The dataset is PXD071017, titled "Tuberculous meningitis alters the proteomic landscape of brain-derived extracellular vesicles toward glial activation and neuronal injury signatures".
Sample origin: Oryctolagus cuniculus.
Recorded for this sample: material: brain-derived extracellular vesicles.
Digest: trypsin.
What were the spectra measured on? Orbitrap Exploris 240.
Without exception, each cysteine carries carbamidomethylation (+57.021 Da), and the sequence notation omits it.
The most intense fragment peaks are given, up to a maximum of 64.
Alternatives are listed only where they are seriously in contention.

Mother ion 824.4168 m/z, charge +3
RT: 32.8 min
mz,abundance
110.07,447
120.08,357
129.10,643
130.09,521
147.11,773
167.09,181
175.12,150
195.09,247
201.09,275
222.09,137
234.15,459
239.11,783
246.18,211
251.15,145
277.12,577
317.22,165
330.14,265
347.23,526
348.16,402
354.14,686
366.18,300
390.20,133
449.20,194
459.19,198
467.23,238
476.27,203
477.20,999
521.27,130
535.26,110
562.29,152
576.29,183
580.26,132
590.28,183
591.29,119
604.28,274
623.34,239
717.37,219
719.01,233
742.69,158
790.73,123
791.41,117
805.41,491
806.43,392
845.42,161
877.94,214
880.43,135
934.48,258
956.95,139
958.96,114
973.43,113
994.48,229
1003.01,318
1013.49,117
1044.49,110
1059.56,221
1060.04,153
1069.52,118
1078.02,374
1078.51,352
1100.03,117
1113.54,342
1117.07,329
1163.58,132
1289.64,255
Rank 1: THDLHIQSHISENRDEIEAVK (99%)
PTMs: none
Molecular formula: C104H167N33O37
Theoretical neutral mass: 2470.2201 Da
Mass error: +3.4 ppm
Bond coverage: 14 of 20
From protein: Guanine deaminase (GDA, G1T386)
Residues whose order the peaks leave open: S8-H9, S11-E16
What each peak is:
110.07: imm. H
129.10: y1-18
130.09: y1-17
147.11: y1
201.09: int EA
239.11: b2
246.18: y2
251.15: int LH
317.22: y3
354.14: b3
366.18: int HDL
467.23: b4
535.26: b9^2+
576.29: a5
604.28: b5
717.37: b6
790.73: y20^3+
845.42: b7
877.94: y15^2+
934.48: y16^2+
956.95: b16^2+
994.48: y17-17^2+
1003.01: y17^2+
1013.49: b17^2+
1059.56: y18^2+
1069.52: b9
1078.02: b18^2+
1113.54: b19^2+
1117.07: y19^2+
1289.64: y11